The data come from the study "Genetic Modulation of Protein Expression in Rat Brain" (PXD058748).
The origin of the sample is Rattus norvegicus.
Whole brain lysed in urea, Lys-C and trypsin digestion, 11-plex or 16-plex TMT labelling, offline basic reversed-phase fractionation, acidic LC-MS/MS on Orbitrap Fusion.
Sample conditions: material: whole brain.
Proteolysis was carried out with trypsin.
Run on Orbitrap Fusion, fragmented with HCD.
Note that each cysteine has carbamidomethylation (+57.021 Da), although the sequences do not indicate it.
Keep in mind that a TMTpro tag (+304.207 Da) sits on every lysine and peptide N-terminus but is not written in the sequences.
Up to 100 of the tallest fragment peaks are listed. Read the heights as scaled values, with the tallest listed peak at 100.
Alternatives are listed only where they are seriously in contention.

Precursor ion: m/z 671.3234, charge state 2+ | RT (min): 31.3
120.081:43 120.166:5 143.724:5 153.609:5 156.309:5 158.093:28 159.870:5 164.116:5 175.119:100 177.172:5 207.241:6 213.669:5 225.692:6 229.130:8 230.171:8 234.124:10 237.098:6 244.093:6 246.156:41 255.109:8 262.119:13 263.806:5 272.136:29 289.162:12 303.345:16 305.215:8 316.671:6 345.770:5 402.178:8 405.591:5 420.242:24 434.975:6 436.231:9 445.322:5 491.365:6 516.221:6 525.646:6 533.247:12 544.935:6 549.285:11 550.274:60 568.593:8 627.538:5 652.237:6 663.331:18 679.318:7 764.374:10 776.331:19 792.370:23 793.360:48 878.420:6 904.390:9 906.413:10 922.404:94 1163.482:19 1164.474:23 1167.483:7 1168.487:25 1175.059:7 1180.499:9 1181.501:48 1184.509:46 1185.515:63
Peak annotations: 175.119 (y(1)); 289.162 (y(2)); 436.231 (y(3)); 550.274 (y(4)); 679.318 (y(5)); 793.360 (y(6)); 922.404 (y(7)); 420.242 (b(1)); 549.285 (b(2)); 663.331 (b(3)); 792.370 (b(4)); 906.413 (b(5)); 158.093 (y(1)-17); 272.136 (y(2)-17); 533.247 (y(4)-17); 776.331 (y(6)-17); 904.390 (y(7)-18); 764.374 (a(4)); 878.420 (a(5)); 234.124 (int(NF-28)); 244.093 (int(EN)); 262.119 (int(NF)); 120.081 (immonium F); 305.215 (whole tag)
Interpretation: DENENFNR
Match confidence: near certain, 99%
Modified residues: only the fixed ones; Elemental formula: C49[13C]7H85N15[15N]2O21; Monoisotopic mass: 1340.6281 Da; Precursor error: +3.1 ppm; Share of listed intensity explained: 57%; Bonds covered: 7 of 7; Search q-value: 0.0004; Precursor neutral mass: 1340.632 Da